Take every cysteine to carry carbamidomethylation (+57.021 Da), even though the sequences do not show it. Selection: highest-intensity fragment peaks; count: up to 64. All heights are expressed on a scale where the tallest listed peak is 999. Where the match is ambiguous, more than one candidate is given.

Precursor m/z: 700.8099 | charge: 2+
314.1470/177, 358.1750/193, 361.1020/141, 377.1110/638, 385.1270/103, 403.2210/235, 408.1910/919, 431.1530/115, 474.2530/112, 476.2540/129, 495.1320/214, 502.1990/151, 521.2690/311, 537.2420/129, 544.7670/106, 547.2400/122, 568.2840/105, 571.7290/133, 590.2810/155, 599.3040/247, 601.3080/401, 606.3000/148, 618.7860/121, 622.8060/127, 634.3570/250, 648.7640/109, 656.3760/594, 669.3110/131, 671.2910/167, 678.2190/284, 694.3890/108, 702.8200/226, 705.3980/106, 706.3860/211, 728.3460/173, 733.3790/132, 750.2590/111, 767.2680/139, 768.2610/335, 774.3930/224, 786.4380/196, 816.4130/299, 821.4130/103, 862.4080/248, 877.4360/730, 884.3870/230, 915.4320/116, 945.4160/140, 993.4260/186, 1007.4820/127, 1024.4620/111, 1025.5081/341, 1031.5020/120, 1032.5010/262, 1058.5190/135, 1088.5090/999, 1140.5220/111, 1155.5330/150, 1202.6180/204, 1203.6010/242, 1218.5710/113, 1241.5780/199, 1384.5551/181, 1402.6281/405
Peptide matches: {"CSEFGDAIIKNM(+15.99)": "99%"}
Modified residues: oxidation on M12
Precursor mass error: -4.2 ppm
Explained intensity: 26%
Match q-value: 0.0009
Peak annotations: 377.11 -> b3; 408.19 -> y3; 521.27 -> y4; 568.28 -> y10-H2O++; 634.36 -> y5; 678.22 -> b6-H2O; 705.40 -> y6; 767.27 -> b7; 877.44 -> y8; 993.43 -> b9; 1007.48 -> y9-NH3

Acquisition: For digestion, trypsin was used. Data acquired on timsTOF Pro.